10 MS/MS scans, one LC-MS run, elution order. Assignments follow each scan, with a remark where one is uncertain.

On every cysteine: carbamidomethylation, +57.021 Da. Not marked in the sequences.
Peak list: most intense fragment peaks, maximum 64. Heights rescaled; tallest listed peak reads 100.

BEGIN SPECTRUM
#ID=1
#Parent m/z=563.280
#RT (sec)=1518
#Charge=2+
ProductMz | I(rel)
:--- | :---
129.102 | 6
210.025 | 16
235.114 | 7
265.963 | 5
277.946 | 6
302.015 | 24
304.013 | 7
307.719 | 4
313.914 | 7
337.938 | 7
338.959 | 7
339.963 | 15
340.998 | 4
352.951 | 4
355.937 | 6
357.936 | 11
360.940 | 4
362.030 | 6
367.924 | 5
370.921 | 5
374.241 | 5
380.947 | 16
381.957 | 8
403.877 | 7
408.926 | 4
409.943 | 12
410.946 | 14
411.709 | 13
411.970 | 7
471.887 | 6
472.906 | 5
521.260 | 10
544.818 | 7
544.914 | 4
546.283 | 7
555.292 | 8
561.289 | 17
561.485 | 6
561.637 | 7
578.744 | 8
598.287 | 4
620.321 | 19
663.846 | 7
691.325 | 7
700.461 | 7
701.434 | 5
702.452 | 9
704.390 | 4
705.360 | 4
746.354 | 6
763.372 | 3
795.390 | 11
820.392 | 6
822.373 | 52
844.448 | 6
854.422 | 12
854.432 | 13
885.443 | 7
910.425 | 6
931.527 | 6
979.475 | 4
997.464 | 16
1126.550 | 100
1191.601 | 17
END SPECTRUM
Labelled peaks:
795.390	y7
910.425	y8 +D
997.464	y9 +S
Likeliest peptide: KSDGTVYEAR (moderate, 75%)
Observed mass: 1124.545 Da

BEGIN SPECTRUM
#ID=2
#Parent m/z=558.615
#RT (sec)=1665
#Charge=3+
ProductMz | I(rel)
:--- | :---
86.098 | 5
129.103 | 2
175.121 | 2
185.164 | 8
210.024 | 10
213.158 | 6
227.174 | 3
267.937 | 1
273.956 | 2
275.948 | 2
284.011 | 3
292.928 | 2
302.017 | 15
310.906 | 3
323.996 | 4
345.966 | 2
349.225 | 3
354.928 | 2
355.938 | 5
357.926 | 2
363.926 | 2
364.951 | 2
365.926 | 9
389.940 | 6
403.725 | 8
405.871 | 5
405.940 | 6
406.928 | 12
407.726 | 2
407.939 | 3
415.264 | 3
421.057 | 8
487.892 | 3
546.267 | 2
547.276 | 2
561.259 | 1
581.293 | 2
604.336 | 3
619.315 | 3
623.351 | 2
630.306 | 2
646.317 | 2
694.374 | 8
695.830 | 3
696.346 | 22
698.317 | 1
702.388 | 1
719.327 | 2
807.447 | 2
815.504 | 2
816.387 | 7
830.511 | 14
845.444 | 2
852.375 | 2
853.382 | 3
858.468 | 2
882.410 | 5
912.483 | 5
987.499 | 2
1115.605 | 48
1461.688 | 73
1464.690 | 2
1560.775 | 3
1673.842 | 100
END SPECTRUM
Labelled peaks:
175.121	y1 +R
646.317	y5
581.293	y9++
695.830	y12++ +GGD
1461.688	y13 +A
1560.775	y14 +V
213.158	b2 +LV
630.306	y10-NH3++
623.351	b7-H2O
185.164	a2
1673.842	parent
86.098	imm L/I
Likeliest peptide: LVAGGDKMQQGERER (low, 45%)
Observed mass: 1672.823 Da

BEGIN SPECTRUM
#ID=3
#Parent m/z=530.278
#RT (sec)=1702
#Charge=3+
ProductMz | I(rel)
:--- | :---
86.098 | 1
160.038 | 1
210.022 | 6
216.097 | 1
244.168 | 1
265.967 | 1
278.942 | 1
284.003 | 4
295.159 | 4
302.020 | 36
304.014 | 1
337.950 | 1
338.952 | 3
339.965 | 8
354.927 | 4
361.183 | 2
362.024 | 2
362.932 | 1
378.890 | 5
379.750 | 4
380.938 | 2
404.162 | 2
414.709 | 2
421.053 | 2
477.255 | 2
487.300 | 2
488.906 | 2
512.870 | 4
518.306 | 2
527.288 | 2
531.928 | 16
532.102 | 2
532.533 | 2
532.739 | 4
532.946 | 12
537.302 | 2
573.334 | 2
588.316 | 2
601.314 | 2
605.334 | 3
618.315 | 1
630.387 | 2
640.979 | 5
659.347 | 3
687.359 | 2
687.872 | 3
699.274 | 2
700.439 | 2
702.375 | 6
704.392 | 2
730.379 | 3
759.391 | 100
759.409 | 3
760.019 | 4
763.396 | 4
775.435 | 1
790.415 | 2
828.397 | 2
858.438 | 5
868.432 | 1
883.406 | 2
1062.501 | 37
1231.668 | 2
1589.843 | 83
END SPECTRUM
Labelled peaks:
605.334	y5
704.392	y6 +V
775.435	y7 +A
1231.668	y11
687.359	y13++ +AA
216.097	b2 +SQ
868.432	b9-NH3
Likeliest peptide: SQAAKAEQAVKDSQK (very low, 35%)
Observed mass: 1587.812 Da

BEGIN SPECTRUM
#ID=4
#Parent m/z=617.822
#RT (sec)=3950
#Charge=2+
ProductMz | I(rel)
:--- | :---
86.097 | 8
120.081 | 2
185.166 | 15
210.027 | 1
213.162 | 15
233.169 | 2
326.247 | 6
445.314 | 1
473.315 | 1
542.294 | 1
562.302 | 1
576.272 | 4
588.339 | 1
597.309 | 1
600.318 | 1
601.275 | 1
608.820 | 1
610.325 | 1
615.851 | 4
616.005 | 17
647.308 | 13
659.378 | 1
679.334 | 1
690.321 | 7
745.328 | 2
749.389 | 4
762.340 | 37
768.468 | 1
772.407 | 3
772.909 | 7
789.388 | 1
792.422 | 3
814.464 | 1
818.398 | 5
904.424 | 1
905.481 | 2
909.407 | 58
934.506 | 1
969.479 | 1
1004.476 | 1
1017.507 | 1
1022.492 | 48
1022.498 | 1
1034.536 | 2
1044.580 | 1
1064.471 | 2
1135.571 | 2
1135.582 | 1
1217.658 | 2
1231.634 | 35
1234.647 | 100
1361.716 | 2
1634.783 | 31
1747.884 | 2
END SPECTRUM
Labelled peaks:
576.272	y5
647.308	y6 +A
762.340	y7 +D
909.407	y8 +F
1022.492	y9 +L
1135.571	y10 +L
213.162	b2 +VL
326.247	b3 +L
473.315	b4 +F
588.339	b5 +D
659.378	b6 +A
1004.476	y9-H2O
185.166	a2
608.820	parent-H2O++
1234.647	parent
86.097	imm L/I
120.081	imm F
Likeliest peptide: VLLFDANTGER (low, 55%); else VLLFDAQSGER (low, 40%)
Observed mass: 1233.629 Da

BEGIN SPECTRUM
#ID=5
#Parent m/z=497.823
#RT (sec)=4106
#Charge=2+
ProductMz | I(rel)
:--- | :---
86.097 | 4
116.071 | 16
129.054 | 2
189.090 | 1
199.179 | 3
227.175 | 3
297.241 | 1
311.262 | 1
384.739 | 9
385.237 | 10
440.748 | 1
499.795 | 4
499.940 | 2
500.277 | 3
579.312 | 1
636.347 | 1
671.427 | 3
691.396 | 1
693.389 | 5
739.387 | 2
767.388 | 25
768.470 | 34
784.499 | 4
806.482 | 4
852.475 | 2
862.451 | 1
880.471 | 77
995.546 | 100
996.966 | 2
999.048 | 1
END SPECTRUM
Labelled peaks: no assignments
Likeliest peptide: none found
Observed mass: 993.631 Da

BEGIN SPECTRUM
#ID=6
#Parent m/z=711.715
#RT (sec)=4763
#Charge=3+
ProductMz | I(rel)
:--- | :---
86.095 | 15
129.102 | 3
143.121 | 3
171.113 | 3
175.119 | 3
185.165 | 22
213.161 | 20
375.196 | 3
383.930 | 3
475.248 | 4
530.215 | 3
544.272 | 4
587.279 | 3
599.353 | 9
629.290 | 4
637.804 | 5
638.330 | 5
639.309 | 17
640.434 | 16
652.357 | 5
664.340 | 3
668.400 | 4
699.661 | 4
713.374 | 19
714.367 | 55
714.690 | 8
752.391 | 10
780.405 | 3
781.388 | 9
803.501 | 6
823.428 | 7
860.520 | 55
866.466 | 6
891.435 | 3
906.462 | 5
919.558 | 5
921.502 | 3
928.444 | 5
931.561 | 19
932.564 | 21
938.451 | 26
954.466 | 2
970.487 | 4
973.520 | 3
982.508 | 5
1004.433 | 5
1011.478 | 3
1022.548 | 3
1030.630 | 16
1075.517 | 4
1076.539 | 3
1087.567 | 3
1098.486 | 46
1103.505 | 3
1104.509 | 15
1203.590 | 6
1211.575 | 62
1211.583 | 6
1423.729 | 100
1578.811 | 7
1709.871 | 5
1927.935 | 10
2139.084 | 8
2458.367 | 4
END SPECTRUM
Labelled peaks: no assignments
Likeliest peptide: none found
Observed mass: 2132.123 Da
Some peaks fit a peptide that may have been co-isolated: LVLCDALTYAER/2 at m/z 712.37, with y1 175.119, b2 213.161, y3 375.196, y5 639.309, y6 752.391, y7 823.428, y9 1098.486, y10 1211.575

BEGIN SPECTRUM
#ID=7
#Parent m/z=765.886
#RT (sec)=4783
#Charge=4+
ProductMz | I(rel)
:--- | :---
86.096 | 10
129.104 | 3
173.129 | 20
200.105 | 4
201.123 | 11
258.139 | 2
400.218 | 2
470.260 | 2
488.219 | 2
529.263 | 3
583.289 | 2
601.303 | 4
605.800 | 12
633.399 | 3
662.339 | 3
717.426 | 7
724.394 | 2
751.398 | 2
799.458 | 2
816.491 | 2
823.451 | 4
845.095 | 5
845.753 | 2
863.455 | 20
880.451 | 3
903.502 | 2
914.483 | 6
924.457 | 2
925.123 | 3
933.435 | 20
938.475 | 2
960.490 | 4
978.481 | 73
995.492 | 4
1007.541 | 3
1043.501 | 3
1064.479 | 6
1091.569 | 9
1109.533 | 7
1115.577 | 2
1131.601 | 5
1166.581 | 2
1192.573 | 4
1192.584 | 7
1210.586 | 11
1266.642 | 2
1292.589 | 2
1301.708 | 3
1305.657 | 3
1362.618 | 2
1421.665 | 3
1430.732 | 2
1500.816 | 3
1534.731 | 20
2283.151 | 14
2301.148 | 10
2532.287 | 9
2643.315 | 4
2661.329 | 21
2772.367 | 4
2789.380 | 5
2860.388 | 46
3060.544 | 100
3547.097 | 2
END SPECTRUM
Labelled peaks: no assignments
Likeliest peptide: unknown
Observed mass: 3059.515 Da

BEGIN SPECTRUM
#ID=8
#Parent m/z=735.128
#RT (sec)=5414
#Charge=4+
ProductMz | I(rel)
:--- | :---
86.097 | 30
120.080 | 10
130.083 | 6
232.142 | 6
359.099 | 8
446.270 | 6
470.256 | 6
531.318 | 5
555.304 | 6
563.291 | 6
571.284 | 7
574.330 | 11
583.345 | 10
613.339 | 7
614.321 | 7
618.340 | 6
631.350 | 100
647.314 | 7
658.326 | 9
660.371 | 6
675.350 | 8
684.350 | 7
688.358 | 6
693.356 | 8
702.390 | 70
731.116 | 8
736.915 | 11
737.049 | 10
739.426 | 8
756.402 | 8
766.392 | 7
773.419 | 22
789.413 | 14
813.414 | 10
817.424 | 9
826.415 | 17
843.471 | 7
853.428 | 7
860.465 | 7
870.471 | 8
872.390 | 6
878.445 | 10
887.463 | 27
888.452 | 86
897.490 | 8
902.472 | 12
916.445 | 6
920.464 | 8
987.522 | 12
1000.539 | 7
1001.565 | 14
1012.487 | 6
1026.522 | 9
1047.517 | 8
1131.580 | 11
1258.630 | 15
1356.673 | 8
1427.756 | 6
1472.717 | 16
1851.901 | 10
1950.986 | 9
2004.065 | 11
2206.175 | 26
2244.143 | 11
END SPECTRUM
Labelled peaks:
232.142	y2 +GR
446.270	y4 +TL
574.330	y5 +Q
631.350	y6 +G
702.390	y7 +A
773.419	y8 +A
888.452	y9 +D
987.522	y10 +V
1950.986	b16
613.339	y6-H2O
614.321	y6-NH3
756.402	y8-NH3
902.472	b8-NH3
86.097	imm L/I
120.080	imm F
Likeliest peptide: KTYTAKPETVQRDWFVVDAAGQTLGR (high, 90%)
Elemental formula: C131H205N37O40 | Calculated monoisotopic mass: 2936.5145 Da | Backbone bonds with an ion: 8 of 25 | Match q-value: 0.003 | Organism: Pseudomonas fluorescens | Observed mass: 2936.483 Da

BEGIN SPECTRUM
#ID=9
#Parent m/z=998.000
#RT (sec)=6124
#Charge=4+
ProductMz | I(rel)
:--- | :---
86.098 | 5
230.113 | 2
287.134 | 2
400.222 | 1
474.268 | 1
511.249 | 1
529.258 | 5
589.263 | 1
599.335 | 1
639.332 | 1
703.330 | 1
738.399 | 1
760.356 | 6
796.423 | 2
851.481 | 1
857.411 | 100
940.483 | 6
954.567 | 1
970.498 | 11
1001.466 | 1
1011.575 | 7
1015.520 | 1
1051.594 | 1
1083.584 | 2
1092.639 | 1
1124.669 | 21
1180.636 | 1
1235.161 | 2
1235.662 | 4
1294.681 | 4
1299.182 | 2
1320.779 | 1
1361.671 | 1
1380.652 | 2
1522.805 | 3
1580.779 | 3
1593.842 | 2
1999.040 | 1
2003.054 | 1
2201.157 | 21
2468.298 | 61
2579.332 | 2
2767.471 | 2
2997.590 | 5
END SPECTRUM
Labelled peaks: no assignments
Likeliest peptide: no reliable match
Observed mass: 3987.971 Da

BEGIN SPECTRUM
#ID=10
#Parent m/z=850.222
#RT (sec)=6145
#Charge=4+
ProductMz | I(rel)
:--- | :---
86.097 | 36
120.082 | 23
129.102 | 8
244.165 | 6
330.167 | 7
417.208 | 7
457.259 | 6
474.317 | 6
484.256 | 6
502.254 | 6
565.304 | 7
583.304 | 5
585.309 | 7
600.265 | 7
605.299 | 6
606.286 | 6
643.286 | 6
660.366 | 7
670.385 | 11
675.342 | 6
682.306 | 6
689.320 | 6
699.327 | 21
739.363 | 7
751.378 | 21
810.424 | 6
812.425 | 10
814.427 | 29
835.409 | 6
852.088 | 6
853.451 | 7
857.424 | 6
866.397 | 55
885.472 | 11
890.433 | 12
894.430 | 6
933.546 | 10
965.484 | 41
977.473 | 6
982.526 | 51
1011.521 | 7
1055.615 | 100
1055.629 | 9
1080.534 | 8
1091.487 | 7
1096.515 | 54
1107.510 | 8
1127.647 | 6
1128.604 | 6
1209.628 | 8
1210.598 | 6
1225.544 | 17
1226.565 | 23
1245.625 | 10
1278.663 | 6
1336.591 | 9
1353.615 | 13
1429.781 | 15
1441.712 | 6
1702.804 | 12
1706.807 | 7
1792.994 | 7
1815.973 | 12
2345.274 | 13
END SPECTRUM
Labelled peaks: no assignments
Likeliest peptide: no confident match
Observed mass: 3396.859 Da
Some peaks fit a peptide that may have been co-isolated: QEAVGDVIQASFYEAVVEQKLNPAGSPSIEPK/4 at m/z 850.94, with y2 244.165, b6 600.265, b7 699.327, y8 814.427, y9 885.472, y10 982.526

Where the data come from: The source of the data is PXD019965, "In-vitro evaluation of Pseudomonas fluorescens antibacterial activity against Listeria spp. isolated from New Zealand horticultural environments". Taxonomy: Pseudomonas fluorescens. Pseudomonas fluorescens isolates from an apple packhouse that inhibit Listeria on solid media were profiled by whole-cell lysate proteomics to compare secretion system proteins, especially the type VI secretion system, among strains. Four strains were analysed. Recorded for this sample: material: cells; medium: BHI broth; time: 24 h growth; extract: whole-cell lysate, tryptic digest. Enzyme used for proteolysis: trypsin. Spectra from TripleTOF 6600.